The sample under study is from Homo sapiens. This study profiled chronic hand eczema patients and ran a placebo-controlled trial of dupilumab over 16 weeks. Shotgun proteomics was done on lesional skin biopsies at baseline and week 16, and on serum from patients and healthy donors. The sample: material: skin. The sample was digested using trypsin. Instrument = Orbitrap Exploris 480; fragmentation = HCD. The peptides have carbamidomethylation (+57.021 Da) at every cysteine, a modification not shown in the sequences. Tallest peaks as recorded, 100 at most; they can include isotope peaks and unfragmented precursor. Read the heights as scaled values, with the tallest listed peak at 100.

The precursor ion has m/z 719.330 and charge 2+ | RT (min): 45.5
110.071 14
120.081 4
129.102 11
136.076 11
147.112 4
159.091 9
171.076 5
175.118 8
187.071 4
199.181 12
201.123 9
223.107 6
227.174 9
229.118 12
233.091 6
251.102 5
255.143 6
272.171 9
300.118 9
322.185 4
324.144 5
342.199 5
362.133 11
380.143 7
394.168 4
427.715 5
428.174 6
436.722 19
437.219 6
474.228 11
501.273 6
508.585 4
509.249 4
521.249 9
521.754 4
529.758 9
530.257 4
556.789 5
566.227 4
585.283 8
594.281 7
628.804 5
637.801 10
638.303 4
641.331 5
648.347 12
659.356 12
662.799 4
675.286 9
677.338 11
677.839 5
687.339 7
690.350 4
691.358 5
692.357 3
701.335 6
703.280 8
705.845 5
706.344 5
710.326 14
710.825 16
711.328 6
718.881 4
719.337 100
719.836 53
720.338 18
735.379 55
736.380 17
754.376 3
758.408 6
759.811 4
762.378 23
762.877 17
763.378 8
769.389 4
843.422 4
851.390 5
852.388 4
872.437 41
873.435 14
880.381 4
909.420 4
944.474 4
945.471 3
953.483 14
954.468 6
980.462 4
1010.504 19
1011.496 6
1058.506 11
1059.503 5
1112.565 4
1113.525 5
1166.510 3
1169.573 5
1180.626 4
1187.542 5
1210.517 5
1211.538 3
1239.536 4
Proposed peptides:
#1 YSEWHSFTQPR	very high, 99%
PTMs: none | Chemical formula: C66H88N18O19 | Theoretical neutral mass: 1436.6473 Da | Matched intensity: 44% | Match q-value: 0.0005
Fragment ions: 735.38 -> y6, 872.44 -> y7, 436.72 -> y7(2+), 736.38 -> y6 13C, 710.83 -> p-NH3(2+), 873.44 -> y7 13C, 710.33 -> p-H2O(2+), 110.07 -> immonium H, 648.35 -> y5, 362.13 -> b3-H2O, 1058.51 -> y8, 136.08 -> immonium Y, 637.80 -> y10(2+), 272.17 -> y2, 159.09 -> immonium W, 529.76 -> y8(2+), 521.25 -> y8-NH3(2+), 675.29 -> a5, 175.12 -> y1, 585.28 -> y9-H2O(2+), 703.28 -> b5, 594.28 -> y9(2+), 380.14 -> b3, 437.22 -> y7(2+) 13C, 711.33 -> p-NH3(2+) 13C, 223.11 -> a2, 501.27 -> y4, 255.14 -> y2-NH3, 233.09 -> b2-H2O, 324.14 -> internal WH, 1187.54 -> y9, 1059.50 -> y8 13C, 628.80 -> y10-H2O(2+), 251.10 -> b2, 427.72 -> y7-H2O(2+), 530.26 -> y8(2+) 13C, 120.08 -> immonium F, 521.75 -> y8-NH3(2+) 13C, 566.23 -> b4, 638.30 -> y10(2+) 13C, 1166.51 -> b9